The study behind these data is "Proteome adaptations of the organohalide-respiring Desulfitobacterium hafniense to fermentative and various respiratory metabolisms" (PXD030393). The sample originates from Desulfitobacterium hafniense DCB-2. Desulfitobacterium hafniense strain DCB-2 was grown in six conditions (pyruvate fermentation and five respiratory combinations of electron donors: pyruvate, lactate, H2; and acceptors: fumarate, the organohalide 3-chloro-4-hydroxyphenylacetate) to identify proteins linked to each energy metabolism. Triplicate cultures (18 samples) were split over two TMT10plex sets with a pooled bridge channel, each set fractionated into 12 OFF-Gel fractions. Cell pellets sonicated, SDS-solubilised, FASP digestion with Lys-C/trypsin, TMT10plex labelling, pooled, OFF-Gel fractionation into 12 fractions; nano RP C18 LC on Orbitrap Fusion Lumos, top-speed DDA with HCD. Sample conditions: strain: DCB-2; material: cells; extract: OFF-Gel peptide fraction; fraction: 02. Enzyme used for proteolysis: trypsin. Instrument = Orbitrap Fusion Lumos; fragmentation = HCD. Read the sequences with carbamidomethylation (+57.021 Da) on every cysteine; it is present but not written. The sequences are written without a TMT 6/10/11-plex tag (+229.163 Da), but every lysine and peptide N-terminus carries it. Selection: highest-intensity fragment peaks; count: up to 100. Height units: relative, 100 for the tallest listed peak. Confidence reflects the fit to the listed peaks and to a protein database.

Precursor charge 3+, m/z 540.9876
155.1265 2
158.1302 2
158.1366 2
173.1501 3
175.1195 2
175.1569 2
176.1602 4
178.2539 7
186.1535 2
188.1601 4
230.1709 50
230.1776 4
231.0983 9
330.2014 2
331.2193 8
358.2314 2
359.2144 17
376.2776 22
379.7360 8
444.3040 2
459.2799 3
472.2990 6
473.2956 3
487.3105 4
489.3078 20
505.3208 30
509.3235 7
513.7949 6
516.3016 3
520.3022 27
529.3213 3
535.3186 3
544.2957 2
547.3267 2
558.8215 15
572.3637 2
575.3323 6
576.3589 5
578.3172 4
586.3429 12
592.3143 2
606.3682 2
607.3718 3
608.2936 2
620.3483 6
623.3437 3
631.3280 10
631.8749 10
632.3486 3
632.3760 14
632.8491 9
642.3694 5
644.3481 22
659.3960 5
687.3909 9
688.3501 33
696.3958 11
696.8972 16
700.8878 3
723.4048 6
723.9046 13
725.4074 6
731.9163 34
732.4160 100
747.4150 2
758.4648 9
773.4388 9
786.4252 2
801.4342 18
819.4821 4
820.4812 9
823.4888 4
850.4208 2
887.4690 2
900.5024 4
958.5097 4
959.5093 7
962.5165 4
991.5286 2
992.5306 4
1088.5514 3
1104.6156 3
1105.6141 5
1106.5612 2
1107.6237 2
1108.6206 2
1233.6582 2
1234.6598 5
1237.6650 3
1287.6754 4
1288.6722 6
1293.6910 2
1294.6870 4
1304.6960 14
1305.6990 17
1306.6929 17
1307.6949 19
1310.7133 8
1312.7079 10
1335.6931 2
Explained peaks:
- whole tag, 230.17
- a1, 331.22
- b1, 359.21
- y1, 376.28
- a2, 444.30
- b2, 472.30
- y2-H2O, 487.31
- y4 2+, 489.31
- y2, 505.32
- b3, 529.32
- b6 2+, 558.82
- y6 2+, 575.33
- y3, 620.35
- b7 2+, 623.34
- y7 2+, 631.87
- y7 2+ isotope, 632.38
- b4, 644.35
Top hit: ELGDKDEK - 0.99
Mods: only the fixed ones; Precursor mass error: +4.4 ppm; Explained intensity: 28%; Species: Desulfitobacterium hafniense; Measured neutral mass: 1619.941 Da